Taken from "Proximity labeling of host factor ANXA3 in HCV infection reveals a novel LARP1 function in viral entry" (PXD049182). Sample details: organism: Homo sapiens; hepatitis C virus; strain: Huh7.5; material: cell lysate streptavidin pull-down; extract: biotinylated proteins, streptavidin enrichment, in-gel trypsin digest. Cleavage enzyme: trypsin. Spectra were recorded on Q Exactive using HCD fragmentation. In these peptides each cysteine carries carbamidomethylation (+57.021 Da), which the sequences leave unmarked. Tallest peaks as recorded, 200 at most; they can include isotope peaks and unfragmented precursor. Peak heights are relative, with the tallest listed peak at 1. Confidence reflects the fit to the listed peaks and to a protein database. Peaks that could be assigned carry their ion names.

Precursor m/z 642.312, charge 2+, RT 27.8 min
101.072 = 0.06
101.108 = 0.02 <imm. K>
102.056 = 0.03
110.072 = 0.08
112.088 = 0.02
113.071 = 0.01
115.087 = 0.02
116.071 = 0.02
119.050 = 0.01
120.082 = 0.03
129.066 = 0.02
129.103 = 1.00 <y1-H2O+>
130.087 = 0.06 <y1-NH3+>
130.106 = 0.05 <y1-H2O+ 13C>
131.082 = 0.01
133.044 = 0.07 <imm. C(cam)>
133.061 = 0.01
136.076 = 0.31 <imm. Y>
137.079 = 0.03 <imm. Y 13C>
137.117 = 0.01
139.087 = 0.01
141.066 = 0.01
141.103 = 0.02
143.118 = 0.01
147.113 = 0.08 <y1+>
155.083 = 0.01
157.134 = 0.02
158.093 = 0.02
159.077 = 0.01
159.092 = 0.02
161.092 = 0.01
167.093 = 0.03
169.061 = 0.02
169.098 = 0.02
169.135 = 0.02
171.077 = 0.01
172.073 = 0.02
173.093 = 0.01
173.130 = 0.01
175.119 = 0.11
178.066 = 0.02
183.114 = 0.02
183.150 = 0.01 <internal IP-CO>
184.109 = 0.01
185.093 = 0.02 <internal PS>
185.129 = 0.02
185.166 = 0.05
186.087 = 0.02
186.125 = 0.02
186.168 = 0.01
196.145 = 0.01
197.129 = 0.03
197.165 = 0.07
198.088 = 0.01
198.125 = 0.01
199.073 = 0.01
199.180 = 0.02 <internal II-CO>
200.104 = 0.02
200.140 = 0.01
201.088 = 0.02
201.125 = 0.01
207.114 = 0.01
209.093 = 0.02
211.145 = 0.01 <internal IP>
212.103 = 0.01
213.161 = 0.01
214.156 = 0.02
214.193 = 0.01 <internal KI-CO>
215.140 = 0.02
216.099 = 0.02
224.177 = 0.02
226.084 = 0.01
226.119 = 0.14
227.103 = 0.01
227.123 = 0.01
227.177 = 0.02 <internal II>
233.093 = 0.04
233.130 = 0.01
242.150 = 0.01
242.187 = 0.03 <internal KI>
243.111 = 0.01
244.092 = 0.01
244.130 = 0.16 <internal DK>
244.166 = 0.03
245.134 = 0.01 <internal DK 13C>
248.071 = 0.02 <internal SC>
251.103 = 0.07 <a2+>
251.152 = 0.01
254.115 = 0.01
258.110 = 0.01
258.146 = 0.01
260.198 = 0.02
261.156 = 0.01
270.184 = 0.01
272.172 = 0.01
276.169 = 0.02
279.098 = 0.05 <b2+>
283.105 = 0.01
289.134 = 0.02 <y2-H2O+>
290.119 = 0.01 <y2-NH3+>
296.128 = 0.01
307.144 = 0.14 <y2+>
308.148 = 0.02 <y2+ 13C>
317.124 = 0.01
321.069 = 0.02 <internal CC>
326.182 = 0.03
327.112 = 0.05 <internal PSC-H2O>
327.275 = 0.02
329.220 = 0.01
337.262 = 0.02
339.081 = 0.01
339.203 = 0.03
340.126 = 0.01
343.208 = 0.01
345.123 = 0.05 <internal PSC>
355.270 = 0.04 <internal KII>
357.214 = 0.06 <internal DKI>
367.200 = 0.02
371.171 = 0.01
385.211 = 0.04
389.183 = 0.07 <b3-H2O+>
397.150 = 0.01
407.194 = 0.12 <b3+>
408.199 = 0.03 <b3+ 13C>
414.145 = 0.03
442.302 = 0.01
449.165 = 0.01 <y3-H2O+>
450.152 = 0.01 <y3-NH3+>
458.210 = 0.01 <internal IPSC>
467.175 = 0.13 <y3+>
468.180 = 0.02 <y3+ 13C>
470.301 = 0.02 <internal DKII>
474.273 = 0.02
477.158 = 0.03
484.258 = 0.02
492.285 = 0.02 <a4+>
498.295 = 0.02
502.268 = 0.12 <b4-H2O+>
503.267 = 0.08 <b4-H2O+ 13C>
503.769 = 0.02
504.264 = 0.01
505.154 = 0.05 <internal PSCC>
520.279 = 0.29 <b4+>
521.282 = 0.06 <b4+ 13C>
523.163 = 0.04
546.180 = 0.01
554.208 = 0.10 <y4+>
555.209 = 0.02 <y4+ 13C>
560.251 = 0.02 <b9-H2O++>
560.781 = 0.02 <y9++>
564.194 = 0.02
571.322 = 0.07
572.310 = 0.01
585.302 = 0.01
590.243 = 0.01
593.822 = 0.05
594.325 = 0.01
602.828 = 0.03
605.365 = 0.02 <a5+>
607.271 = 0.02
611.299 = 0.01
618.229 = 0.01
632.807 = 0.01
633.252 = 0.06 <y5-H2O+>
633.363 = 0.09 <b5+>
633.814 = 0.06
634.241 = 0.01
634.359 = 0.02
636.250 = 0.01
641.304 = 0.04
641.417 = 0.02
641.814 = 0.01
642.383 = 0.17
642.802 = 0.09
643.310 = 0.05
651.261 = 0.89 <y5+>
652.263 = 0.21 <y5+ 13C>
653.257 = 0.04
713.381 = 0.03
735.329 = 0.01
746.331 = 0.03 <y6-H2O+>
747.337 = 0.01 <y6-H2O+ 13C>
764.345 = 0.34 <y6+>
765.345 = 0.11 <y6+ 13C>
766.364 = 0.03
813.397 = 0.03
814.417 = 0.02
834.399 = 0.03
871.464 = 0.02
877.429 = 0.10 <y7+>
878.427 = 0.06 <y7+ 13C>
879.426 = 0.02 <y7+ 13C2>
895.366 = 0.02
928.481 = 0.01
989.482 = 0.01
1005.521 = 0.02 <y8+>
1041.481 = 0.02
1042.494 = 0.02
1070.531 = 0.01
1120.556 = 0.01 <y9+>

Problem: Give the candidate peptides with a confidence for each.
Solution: YDKIIPSCCK [very strong, 99%]

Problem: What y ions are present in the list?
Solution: y1, y2, y3, y4, y5, y6, y7, y8 and y9.

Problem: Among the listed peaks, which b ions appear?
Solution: b2, b3, b4 and b5.